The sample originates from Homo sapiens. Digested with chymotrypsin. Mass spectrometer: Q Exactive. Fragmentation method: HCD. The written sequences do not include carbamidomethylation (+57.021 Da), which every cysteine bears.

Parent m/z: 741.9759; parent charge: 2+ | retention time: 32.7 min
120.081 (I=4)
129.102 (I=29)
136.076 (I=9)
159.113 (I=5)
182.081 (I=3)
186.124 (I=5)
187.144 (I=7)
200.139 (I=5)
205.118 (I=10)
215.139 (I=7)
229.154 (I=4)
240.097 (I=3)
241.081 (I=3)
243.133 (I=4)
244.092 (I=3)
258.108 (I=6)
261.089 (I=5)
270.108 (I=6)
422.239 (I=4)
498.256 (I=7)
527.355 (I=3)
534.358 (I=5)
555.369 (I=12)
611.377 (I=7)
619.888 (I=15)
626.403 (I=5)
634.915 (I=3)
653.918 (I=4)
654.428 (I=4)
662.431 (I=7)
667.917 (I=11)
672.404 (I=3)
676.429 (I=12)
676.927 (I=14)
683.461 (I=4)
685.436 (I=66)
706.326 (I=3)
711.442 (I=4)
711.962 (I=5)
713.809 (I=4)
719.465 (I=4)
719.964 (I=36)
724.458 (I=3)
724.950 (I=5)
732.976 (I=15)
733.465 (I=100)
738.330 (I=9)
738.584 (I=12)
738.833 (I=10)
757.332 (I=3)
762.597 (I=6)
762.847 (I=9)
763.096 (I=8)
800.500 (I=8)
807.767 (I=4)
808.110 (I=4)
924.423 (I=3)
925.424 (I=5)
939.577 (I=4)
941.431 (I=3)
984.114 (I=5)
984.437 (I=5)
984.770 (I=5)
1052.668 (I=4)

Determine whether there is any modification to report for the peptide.
None.

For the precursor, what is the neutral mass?
1481.937 Da = 2 × (m/z − 1.00728).

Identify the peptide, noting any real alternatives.
TLAKIRKAARELL (confidence 0.98)

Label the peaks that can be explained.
{"parent-NH3^2+": 733.465, "parent-H2O^2+": 732.976, "b11^2+": 619.888, "b12^2+ isotope": 676.927, "b12^2+": 676.429, "b10^2+": 555.369, "b12-NH3^2+": 667.917, "y7": 800.500, "a2": 187.144, "b2": 215.139, "b11-NH3^2+": 611.377, "y11-NH3^2+": 626.403, "b6": 683.461, "y8-NH3": 939.577, "y9-NH3": 1052.668, "y11^2+": 634.915, "b5": 527.355, "y6": 672.404}